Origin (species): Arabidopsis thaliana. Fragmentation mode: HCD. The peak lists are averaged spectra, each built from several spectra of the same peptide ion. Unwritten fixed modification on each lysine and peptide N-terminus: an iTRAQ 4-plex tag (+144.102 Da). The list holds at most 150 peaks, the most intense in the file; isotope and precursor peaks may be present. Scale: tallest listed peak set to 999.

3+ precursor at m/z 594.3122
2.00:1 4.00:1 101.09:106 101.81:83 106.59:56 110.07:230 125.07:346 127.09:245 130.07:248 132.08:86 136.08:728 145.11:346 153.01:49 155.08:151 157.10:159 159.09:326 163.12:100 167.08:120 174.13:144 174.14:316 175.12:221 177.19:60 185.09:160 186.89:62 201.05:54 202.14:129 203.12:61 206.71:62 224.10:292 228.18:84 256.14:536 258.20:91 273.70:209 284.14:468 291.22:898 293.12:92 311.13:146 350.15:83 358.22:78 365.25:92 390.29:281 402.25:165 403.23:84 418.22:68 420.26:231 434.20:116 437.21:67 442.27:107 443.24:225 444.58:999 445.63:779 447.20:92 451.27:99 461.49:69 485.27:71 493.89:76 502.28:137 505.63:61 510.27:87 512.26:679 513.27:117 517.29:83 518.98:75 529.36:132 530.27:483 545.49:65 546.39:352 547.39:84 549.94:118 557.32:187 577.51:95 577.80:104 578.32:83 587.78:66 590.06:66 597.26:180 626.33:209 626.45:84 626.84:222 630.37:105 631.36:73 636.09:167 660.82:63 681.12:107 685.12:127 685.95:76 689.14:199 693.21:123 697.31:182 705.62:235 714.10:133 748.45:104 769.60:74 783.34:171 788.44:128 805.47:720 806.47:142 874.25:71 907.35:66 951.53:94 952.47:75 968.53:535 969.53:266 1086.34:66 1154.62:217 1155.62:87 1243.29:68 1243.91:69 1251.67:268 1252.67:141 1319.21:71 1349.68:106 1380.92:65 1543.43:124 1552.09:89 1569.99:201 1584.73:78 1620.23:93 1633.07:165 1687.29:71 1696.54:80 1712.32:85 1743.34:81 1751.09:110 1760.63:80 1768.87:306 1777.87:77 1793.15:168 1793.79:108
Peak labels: immonium Y = 136.08 | whole tag = 145.11 | immonium W = 159.09 | y3²⁺ = 273.70 | y1 = 291.22 | a3 = 358.22 | y2 = 390.29 | y6²⁺ = 403.23 | b4 = 443.24 | int PWY = 447.20 | a5 = 502.28 | b5-H2O = 512.26 | b5-H2O iso1 = 513.27 | y3-NH3 = 529.36 | b5 = 530.27 | y3 = 546.39 | y3 iso1 = 547.39 | y8²⁺ = 577.80 | y9²⁺ = 626.33 | y9²⁺ iso1 = 626.84 | y5 = 748.45 | y6-NH3 = 788.44 | y6 = 805.47 | y6 iso1 = 806.47 | y7 = 968.53 | y7 iso1 = 969.53 | y8 = 1154.62 | y8 iso1 = 1155.62 | y9 = 1251.67 | y9 iso1 = 1252.67
Suggested sequence: GPSGSPWYGSDRVK (0.99)
PTMs: only the fixed ones | Elemental formula: C74[13C]6H121N21[15N]2O23 | Calculated monoisotopic mass: 1779.9148 Da | Matched intensity: 38% | Bonds covered: 9 of 13 | Order taken from the database: G1-G4, S10-D11